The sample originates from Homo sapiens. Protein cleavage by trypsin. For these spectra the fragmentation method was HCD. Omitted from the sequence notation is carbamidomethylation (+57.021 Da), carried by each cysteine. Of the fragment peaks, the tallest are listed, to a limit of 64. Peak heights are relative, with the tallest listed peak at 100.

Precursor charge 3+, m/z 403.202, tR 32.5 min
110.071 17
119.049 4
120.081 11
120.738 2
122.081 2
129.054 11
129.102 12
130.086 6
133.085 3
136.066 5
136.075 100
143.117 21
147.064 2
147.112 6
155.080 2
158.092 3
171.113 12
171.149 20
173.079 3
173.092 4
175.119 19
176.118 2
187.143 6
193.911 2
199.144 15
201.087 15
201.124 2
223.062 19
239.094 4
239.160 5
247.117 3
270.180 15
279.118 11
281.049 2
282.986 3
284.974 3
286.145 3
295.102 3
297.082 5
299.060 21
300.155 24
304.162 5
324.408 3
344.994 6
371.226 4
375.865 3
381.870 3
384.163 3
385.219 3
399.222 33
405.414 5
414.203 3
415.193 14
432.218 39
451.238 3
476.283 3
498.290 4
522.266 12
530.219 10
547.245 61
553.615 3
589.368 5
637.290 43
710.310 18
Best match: VVAEVYDQER - 99%
Monoisotopic mass: 1206.5881 Da
Explained intensity: 61%
Bonds covered: 8 of 9
Protein: Poly(U)-binding-splicing factor PUF60 (PUF60, Q9UHX1)
Location: 542-551
Order not fixed by the main ion series: none
Matched peaks:
m/z 136.075: immonium Y
m/z 143.117: VA-CO internal
m/z 158.092: y1-NH3
m/z 171.113: VA internal
m/z 171.149: a2
m/z 173.092: AE-CO internal
m/z 175.119: y1
m/z 199.144: b2
m/z 201.087: AE internal
m/z 270.180: b3
m/z 300.155: VAE internal
m/z 304.162: y2
m/z 371.226: a4
m/z 399.222: b4
m/z 414.203: y3-H2O
m/z 415.193: y3-NH3
m/z 432.218: y3
m/z 498.290: b5
m/z 530.219: y4-NH3
m/z 547.245: y4
m/z 710.310: y5